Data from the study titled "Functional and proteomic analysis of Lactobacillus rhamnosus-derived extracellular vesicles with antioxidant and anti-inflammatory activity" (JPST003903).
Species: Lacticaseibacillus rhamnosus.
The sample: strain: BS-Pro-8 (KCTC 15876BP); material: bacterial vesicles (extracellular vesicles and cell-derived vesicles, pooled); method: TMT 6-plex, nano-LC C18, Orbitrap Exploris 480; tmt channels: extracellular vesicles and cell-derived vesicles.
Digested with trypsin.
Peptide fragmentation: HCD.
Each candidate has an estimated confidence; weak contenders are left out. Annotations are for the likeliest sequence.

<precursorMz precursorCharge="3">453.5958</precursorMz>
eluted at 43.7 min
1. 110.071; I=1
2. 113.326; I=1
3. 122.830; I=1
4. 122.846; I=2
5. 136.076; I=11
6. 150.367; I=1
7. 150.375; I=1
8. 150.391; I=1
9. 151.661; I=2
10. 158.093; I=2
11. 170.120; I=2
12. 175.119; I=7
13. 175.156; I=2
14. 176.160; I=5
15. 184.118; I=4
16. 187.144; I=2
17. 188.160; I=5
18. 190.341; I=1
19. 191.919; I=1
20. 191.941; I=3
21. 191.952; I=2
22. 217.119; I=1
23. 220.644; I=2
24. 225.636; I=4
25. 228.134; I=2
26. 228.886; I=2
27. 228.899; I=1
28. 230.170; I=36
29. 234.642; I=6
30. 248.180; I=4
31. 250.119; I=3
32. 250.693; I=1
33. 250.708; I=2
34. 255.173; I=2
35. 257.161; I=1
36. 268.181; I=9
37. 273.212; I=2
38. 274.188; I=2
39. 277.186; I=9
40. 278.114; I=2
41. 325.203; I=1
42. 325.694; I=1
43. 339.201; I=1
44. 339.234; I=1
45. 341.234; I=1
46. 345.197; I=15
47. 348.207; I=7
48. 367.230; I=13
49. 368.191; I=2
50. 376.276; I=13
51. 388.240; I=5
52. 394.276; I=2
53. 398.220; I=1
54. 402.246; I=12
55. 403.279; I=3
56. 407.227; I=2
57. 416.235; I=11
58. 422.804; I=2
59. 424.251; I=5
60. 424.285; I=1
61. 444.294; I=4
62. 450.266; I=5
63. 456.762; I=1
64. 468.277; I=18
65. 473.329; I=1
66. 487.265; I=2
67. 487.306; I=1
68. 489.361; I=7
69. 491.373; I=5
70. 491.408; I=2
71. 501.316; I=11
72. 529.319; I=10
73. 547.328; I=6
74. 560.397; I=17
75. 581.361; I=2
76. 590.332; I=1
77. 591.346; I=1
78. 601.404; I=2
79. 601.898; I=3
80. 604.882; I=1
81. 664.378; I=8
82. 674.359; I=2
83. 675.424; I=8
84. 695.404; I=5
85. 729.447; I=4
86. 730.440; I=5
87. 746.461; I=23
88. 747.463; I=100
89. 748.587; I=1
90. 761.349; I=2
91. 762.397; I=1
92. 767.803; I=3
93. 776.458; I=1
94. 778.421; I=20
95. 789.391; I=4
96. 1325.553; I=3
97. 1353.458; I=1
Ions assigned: {"175.119": "y(1) +R", "274.188": "y(2) +V", "402.246": "y(3) +Q", "501.316": "y(4) +V", "664.378": "y(5) +Y", "778.421": "y(6) +N", "367.230": "b(1) +[+229.1629]-H", "184.118": "b(1)^2", "468.277": "b(2) +T", "234.642": "b(2)^2", "581.361": "b(3) +I", "695.404": "b(4) +N", "348.207": "b(4)^2", "158.093": "y(1)-NH3", "257.161": "y(2)-NH3", "450.266": "b(2)-H2O", "225.636": "b(2)-H2O^2", "339.201": "b(4)-H2O^2", "339.234": "a(1)", "110.071": "immonium H", "136.076": "immonium Y", "230.170": "intact tag"}
Likeliest peptide: [+229.1629]-HTINYVQVR
How sure: 99%
Lower-ranked matches: none close
PTMs: a TMT 6/10/11-plex tag on the N-terminus | Formula: C58[13C]4H100N17[15N]O16 | Theoretical neutral mass: 1357.7669 Da | Error: -1.0 ppm | Share of listed intensity explained: 32% | Source protein: Pyruvate oxidase (spxB, A0AAP8LWI6) | Protein's organism: Lacticaseibacillus rhamnosus | Order taken from the database: none